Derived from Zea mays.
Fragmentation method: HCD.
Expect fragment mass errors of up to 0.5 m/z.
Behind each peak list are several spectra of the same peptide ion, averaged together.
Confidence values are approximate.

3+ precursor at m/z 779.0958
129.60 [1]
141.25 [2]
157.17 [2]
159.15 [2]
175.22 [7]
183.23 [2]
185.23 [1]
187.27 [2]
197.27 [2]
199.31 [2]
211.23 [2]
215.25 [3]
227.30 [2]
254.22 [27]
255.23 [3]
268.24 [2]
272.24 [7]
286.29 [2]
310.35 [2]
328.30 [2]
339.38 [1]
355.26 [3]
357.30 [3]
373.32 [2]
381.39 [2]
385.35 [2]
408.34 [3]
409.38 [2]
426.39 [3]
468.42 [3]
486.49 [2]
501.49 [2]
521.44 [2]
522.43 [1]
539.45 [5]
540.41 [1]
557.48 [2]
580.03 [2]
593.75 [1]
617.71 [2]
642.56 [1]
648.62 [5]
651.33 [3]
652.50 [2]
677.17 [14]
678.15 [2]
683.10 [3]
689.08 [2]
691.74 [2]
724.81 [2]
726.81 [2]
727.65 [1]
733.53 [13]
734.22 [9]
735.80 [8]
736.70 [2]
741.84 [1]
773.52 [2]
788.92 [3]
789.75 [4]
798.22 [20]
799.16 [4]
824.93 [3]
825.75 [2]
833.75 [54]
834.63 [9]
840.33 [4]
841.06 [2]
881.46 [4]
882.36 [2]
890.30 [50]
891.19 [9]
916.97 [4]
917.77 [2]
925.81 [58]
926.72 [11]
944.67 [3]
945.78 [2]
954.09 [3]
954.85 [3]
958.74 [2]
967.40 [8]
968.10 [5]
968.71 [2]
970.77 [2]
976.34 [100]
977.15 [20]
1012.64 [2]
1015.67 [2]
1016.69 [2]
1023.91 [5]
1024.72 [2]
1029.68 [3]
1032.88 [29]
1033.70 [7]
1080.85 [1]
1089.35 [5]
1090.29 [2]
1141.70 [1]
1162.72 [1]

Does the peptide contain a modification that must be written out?
No, none.

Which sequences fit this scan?
1. GTLLTALAELGHEATINEAVRR, 99%

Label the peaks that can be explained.
175.22: y1 | 501.49: y4 | 1029.68: y9 | 648.62: y11(2+) | 677.17: y12(2+) | 733.53: y13(2+) | 798.22: y14(2+) | 833.75: y15(2+) | 890.30: y16(2+) | 925.81: y17(2+) | 976.34: y18(2+) | 1032.88: y19(2+) | 1089.35: y20(2+) | 272.24: b3 | 385.35: b4 | 486.49: b5 | 557.48: b6 | 254.22: b3-H2O | 967.40: y18-H2O(2+) or y18-NH3(2+)